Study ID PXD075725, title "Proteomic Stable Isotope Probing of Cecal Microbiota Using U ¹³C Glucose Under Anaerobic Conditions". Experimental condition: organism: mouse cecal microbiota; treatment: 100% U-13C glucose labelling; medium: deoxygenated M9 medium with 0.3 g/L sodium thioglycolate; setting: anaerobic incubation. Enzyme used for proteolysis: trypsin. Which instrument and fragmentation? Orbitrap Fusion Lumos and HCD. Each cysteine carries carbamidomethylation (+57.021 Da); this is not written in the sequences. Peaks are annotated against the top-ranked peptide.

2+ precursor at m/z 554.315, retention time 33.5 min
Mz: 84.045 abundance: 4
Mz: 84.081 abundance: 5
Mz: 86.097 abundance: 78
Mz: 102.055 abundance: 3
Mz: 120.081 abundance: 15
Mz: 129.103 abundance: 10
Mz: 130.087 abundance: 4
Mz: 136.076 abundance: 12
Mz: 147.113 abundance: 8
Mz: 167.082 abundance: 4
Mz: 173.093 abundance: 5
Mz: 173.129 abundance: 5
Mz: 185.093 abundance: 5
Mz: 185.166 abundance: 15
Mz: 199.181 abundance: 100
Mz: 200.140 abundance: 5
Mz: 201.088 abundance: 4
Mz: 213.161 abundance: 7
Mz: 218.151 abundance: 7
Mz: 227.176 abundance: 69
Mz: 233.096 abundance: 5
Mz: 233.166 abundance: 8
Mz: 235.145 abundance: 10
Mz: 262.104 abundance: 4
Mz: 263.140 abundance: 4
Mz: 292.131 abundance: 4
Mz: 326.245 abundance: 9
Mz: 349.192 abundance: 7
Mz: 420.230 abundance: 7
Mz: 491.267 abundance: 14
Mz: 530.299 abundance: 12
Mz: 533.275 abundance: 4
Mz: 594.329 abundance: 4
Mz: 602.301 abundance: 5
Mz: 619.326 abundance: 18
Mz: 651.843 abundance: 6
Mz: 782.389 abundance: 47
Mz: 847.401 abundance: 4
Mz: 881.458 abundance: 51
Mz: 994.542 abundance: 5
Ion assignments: y1 = 147.113; y2 = 218.151; y3 = 349.192; y4 = 420.230; y5 = 491.267; y6 = 619.326; y7 = 782.389; y8 = 881.458; y9 = 994.542; b2 = 227.176; b3 = 326.245; y1-H2O = 129.103; y1-NH3 = 130.087; y2-H2O = 200.140; y6-NH3 = 602.301; a2 = 199.181; int(LV-CO) = 185.166; int(LV) = 213.161; int(VY-CO) = 235.145; int(VY) = 263.140; int(YQ) = 292.131; Q-NH3 immonium = 84.045; K-NH3 immonium = 84.081; L/I immonium = 86.097; Y immonium = 136.076
Candidate peptides:
  LLVYQAAMAK | 0.99
Formula: C51H86N12O13S
Calculated monoisotopic mass: 1106.6158 Da
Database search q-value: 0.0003
Stretches of unproven order: none